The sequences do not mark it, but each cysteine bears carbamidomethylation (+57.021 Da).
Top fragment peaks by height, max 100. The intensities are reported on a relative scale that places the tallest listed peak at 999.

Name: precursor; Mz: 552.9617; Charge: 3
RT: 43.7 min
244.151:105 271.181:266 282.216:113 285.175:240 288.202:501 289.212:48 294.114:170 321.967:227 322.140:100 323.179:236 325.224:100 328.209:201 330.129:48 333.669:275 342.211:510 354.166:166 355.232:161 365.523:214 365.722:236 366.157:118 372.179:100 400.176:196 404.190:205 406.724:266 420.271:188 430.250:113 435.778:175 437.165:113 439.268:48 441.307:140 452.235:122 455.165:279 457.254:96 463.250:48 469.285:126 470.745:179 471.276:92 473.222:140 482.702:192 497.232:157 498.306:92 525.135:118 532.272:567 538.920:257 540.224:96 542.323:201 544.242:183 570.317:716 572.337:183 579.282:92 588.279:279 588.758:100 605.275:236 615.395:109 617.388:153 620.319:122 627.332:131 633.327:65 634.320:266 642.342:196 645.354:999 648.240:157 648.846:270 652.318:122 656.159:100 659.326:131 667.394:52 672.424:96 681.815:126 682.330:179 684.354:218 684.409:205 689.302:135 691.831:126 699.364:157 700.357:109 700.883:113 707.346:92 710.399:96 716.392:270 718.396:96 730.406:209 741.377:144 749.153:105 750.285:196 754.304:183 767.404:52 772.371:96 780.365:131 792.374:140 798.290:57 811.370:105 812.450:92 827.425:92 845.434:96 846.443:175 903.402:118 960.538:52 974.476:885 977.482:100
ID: IQLNTIEEAIEDIR (confidence 99%)
Modified residues: none; Calculated monoisotopic mass: 1655.8730 Da; Mass error: -5.9 ppm; Intensity explained: 25%; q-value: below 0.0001; Measured neutral mass: 1655.863 Da
Peak assignments: 288.202 (y2); 323.179 (y5 2+); 330.129 (EEA internal); 354.166 (IEE-H2O internal); 355.232 (b3); 372.179 (IEE internal); 473.222 (TIEE internal); 532.272 (y4); 645.354 (y5); 699.364 (y6-NH3); 716.392 (y6); 812.450 (b7); 827.425 (y7-H2O); 845.434 (y7); 974.476 (y8)

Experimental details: Species: Flavobacterium sp. F52. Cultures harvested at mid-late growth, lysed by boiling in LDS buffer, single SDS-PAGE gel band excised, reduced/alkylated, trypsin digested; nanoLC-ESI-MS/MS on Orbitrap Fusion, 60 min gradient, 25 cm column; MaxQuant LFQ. Experimental condition: material: whole cells; medium: minimal A medium with glucose. Protein cleavage by trypsin. The instrument used was Orbitrap Fusion.